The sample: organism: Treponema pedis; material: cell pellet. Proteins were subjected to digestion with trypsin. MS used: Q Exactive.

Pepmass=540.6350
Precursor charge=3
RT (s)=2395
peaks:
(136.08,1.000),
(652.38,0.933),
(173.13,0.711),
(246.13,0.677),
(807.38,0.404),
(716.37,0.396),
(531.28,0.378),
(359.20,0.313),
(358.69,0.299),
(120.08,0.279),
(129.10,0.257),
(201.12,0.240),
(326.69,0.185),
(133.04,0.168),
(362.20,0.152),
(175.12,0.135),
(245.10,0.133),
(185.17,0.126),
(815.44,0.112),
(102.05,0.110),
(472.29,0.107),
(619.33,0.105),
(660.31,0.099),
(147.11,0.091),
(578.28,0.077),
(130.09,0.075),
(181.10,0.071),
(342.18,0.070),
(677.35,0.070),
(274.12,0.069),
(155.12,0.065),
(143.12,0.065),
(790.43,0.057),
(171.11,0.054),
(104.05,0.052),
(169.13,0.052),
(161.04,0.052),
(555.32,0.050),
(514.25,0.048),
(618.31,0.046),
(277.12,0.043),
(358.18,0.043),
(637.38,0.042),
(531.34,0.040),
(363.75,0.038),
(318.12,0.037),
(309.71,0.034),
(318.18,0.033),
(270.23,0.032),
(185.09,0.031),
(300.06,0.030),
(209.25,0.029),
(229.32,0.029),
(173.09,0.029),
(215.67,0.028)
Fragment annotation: 147.11 = y1, 362.20 = y4, 246.13 = y5²⁺, 578.28 = y6, 677.35 = y7, 790.43 = y8, 618.31 = b6, 129.10 = y1-H2O, 130.09 = y1-NH3, 173.09 = y4-NH3²⁺, 660.31 = y7-NH3, 102.05 = immonium E
Ranked matches:
- SKSDTVIVIVSETGGK (prob. 0.90)
Modified residues: none; Error: +3.3 ppm; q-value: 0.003